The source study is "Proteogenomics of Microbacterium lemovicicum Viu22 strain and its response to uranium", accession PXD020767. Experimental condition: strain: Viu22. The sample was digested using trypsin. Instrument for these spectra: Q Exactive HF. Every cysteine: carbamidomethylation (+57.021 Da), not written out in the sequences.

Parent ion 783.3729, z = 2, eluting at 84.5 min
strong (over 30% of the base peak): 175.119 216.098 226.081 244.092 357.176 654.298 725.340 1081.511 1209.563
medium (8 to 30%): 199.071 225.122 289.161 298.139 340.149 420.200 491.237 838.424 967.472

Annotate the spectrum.
  175.119 y1 +R
  289.161 y3 +GG
  420.200 y4 +M
  491.237 y5 +A
  654.298 y6 +Y
  725.340 y7 +A
  838.424 y8 +L
  1081.511 y10 +DQ
  1209.563 y11 +Q
  244.092 b2 +NE
  357.176 b3 +L
  226.081 b2-H2O
  340.149 b3-NH3
  216.098 a2

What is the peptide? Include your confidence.
NELQDQLAYAMGGR
Confidence: 0.99

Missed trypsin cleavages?
None were missed.

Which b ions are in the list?
b2 and b3.